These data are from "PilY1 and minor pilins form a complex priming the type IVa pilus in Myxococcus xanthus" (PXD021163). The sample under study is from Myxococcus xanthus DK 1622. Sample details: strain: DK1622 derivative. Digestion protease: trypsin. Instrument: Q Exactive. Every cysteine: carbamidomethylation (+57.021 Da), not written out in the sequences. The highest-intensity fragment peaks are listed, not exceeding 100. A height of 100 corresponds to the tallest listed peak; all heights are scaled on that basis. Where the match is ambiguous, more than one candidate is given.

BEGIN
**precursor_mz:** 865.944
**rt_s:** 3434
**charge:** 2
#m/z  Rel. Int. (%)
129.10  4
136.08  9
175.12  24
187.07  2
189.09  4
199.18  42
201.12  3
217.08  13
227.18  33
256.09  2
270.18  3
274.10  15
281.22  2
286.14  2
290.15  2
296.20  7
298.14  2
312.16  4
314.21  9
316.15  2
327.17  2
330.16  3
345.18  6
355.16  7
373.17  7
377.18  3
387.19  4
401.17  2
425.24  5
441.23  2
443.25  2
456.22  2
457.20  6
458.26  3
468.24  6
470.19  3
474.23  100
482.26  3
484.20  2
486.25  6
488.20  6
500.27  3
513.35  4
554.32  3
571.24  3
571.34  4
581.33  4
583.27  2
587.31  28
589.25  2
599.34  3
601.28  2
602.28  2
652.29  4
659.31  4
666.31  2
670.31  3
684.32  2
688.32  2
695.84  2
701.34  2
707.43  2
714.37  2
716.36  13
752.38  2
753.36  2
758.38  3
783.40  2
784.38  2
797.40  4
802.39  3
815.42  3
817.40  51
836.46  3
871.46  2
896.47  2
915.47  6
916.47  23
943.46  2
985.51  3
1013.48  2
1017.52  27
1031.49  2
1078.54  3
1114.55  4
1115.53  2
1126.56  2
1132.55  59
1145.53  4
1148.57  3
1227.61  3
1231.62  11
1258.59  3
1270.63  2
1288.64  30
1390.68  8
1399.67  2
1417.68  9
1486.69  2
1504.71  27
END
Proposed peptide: LLSEGVDTVTEIPSDR, 99%
PTMs: none | Share of listed intensity explained: 79% | Bond coverage: 14 of 15 | Protein match: Polyketide synthase type I (MXAN_4298, Q1D4F0) | Observed mass: 1729.873 Da | Order not shown by the fragments: none
Peaks accounted for: 175.12: y1, 290.15: y2, 377.18: y3, 474.23: y4, 587.31: y5, 716.36: y6, 817.40: y7, 916.47: y8, 1017.52: y9, 1132.55: y10, 1231.62: y11, 1288.64: y12, 1417.68: y13, 1504.71: y14, 227.18: b2, 314.21: b3, 443.25: b4, 500.27: b5, 599.34: b6, 714.37: b7, 815.42: b8, 456.22: y4-H2O, 457.20: y4-NH3, 1270.63: y12-H2O, 1399.67: y13-H2O, 1486.69: y14-H2O, 296.20: b3-H2O, 425.24: b4-H2O, 482.26: b5-H2O, 581.33: b6-H2O, 797.40: b8-H2O, 896.47: b9-H2O, 1126.56: b11-H2O, 199.18: a2, 571.34: a6, 187.07: int. EG, 189.09: int. SE-CO, 201.12: int. LS, 217.08: int. SE, 256.09: int. SEG-H2O, 274.10: int. SEG, 286.14: int. EGV, 298.14: int. VDT-H2O, 312.16: int. LSE-H2O, 316.15: int. VDT, 330.16: int. LSE, 373.17: int. SEGV, 387.19: int. LSEG, 401.17: int. EGVD, 441.23: int. TEIP